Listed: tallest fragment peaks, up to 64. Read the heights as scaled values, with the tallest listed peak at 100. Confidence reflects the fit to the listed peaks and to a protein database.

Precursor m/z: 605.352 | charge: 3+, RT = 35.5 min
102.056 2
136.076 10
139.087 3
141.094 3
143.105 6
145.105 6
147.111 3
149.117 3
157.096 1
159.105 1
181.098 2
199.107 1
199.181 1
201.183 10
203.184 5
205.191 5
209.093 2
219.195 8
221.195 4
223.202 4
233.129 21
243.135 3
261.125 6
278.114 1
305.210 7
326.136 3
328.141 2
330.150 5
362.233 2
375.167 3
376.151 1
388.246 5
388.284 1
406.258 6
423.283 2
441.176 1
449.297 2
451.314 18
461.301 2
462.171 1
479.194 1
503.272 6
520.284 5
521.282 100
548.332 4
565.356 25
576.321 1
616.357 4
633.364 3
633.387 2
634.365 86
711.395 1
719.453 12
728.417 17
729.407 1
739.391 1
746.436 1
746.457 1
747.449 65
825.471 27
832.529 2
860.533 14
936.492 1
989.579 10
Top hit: [+304.2054]-TDLLLEPYNK[+304.2054]
Confidence: 99%
PTMs: an iTRAQ 8-plex tag on the N-terminus and an iTRAQ 8-plex tag on K10 | Chemical formula: C69[13C]14H136N18[15N]2O24 | Calculated mass: 1813.0447 Da | Explained intensity: 73% | Backbone bonds with an ion: 9 of 9 | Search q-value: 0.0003 | Protein: Myosin-9 (MYH9, A0ABI7YXZ1) | Order taken from the database: none
Explained peaks:
* 136.076 = Y immonium
* 278.114 = int YN
* 305.210 = cleaved tag
* 406.258 = b1
* 451.314 = y1
* 503.272 = b2-H2O
* 521.282 = b2
* 548.332 = y2-NH3
* 565.356 = y2
* 616.357 = b3-H2O
* 634.365 = b3
* 711.395 = y3-NH3
* 719.453 = a4
* 728.417 = y3
* 747.449 = b4
* 825.471 = y4
* 860.533 = b5
* 936.492 = y5-H2O
* 989.579 = b6

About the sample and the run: Taxonomy: Felis catus. Sample conditions: time: 7 days post-infection. The protease used was trypsin. Note that the instrument was TripleTOF 5600.